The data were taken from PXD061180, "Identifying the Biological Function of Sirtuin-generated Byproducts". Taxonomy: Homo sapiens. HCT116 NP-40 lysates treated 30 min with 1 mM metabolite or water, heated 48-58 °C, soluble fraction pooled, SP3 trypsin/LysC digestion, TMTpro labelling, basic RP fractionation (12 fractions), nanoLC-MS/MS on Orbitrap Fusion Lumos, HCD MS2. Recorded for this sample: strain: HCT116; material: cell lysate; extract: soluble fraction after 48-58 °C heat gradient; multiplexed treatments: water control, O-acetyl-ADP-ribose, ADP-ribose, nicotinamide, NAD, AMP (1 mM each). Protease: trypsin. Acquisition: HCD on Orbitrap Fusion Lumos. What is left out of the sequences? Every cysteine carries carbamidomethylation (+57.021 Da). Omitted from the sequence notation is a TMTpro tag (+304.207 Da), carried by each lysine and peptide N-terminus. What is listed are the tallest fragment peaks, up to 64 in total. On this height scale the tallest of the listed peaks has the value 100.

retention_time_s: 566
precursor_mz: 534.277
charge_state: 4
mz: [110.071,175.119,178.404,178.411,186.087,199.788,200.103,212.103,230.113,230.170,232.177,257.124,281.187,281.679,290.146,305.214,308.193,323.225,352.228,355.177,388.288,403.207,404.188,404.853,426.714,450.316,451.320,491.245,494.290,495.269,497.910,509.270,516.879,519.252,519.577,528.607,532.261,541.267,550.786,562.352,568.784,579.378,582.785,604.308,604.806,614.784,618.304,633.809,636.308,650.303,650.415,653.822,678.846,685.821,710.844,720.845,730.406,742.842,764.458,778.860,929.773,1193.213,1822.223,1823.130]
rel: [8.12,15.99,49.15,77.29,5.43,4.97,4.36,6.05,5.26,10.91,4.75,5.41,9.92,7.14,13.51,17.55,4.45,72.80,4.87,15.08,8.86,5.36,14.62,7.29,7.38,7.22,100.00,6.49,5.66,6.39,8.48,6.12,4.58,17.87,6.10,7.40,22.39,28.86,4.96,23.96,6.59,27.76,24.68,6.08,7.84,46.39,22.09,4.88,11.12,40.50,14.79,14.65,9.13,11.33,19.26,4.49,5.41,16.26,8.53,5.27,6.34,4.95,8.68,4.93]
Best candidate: REM[+15.9949]DQTM[+15.9949]AANAQK
Chance of being right: 99%
Not ruled out: -
Elemental formula: C74[13C]14H150N22[15N]4O30S2; Share of listed intensity explained: 36%; Bond coverage: 8 of 12; Source protein: UMP-CMP kinase (CMPK1, P30085); Protein's organism: Homo sapiens; Measured neutral mass: 2133.079 Da
Fragment annotation: y1 451.32, y2 579.38, y3 650.42, y4 764.46, b4++ 426.71, b6++ 541.27, b7++ 614.78, b8++ 650.30, b9++ 685.82, b10++ 742.84, y2-NH3++ 281.68, b6-H2O++ 532.26, AAN internal 257.12, tag ion 305.21